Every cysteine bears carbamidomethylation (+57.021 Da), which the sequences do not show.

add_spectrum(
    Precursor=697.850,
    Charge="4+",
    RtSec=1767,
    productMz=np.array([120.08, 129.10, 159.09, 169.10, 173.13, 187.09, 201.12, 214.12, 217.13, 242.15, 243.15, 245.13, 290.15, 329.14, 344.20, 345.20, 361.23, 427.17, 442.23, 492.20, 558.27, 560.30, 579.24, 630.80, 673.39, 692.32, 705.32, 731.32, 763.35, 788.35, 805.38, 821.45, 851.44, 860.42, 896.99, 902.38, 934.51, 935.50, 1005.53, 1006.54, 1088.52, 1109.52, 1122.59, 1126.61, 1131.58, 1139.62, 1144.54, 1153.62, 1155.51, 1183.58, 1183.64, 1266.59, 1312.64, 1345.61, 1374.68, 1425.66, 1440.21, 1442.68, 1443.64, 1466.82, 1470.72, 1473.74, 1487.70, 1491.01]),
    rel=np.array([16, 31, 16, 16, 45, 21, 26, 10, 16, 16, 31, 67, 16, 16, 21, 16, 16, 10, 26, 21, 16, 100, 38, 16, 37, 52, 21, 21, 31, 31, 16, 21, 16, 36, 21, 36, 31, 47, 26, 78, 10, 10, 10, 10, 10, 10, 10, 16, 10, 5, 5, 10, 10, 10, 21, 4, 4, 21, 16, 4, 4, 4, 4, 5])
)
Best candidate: VNDLIETDAKVNQFLNNPALSSDDR [fairly confident, 90%]
Chemical formula: C118H190N34O44 | Theoretical neutral mass: 2787.3675 Da | Intensity explained: 20% | Cleavages seen: 10 of 24 | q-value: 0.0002 | Observed mass: 2787.371 Da
Annotated peaks: 120.08 [imm(F)], 214.12 [b2], 290.15 [y2], 329.14 [b3], 442.23 [b4], 492.20 [y4], 579.24 [y5], 692.32 [y6], 763.35 [y7], 860.42 [y8], 1088.52 [y10], 1183.58 [y11-H2O]

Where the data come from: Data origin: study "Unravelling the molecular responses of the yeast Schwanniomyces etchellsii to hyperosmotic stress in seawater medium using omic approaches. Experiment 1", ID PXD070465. Peptides were produced with trypsin as the protease. The measurements were made on TripleTOF 6600+.